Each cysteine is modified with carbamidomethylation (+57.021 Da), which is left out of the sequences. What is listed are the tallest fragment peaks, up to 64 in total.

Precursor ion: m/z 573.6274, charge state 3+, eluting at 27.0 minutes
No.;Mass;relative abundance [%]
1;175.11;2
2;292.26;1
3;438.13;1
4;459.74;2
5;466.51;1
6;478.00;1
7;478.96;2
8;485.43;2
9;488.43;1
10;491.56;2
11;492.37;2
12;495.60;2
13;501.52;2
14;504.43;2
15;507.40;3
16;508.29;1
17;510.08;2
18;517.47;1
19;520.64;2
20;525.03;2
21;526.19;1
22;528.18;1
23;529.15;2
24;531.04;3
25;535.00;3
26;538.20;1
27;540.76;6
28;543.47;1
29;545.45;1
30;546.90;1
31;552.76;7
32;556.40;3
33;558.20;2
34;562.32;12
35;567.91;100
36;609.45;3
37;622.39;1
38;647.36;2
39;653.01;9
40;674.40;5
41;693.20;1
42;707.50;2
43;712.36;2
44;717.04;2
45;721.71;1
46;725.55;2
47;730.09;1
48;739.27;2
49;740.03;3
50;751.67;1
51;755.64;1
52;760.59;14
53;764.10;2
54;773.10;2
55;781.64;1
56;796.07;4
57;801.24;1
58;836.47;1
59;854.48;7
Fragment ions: precursor-18(3+) at 567.91 | y_13(2+) at 760.59 | y_11(2+) at 653.01 | y_9(2+) at 540.76 | y_14(2+) at 796.07 | y_10(2+) at 609.45 | y_13(3+) at 507.40 | y_12(2+) at 717.04 | y_8(2+) at 492.37 | y_6 at 712.36
Possible peptides:
1. QASKSHPRDHSALER [99%]
Theoretical neutral mass: 1717.8608 Da | Share of listed intensity explained: 58% | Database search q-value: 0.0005 | Protein match: Myomesin-1 isoform X1 (MYOM1, A0ABM5GB75) | Position in protein: 896-910 | Taxon: Pogona vitticeps | Measured neutral mass: 1717.860 Da | Order taken from the database: R8-D9, H10-R15

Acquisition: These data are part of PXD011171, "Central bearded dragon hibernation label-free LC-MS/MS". Sample origin: Pogona vitticeps. Digestion of the proteins employed trypsin. Acquisition was done on Orbitrap Fusion Lumos. Fragment tolerance: 0.5 m/z.